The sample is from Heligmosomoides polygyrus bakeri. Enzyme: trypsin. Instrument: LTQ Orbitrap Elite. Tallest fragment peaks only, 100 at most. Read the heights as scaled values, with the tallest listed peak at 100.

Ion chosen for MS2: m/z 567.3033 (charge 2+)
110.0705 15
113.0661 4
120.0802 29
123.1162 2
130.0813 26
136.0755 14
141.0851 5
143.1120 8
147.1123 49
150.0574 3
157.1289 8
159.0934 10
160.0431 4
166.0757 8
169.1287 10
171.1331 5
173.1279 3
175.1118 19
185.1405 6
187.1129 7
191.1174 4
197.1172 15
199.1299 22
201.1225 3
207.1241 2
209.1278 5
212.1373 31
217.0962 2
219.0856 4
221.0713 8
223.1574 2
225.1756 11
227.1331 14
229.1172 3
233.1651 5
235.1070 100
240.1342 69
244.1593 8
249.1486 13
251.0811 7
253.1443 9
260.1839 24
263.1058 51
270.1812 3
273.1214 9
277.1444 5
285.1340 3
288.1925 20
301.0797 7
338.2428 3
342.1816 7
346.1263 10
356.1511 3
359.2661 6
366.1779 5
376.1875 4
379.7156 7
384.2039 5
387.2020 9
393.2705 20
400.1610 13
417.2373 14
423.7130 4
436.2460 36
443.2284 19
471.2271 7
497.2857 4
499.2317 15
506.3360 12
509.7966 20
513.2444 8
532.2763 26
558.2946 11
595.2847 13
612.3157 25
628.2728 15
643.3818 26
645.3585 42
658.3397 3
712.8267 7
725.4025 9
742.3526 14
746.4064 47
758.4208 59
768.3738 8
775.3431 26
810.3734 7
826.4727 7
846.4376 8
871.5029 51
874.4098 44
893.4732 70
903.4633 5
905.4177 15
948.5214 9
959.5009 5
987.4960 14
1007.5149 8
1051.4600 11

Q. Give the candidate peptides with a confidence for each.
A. {"DFIDHFVIK": "very strong"}

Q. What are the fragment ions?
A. {"110.0705": "Imm-H", "120.0802": "Imm-F", "147.1123": "y1", "235.1070": "a2", "263.1058": "b2", "359.2661": "y3", "366.1779": "int(IDH)", "376.1875": "b3", "379.7156": "y6(2+)", "384.2039": "int(HFV)", "400.1610": "int(DHF)", "497.2857": "int(HFVI)", "499.2317": "int(DHFV)", "506.3360": "y4", "509.7966": "y8(2+)", "513.2444": "int(FIDH)", "558.2946": "parent-H2O(2+)", "628.2728": "b5", "758.4208": "y6", "775.3431": "b6", "871.5029": "y7", "874.4098": "b7", "959.5009": "a8", "987.4960": "b8"}

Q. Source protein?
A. Uncharacterized protein (HPBE_LOCUS6842, A0A183FIT3), residues 112 to 120.

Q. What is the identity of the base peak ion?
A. The peak at m/z 235.1070 belongs to a2, i.e. the first 2 residues (DF), charge 1+, minus CO.

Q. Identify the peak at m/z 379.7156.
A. The peak at m/z 379.7156 is y6(2+): the last 6 residues (DHFVIK), charge 2+.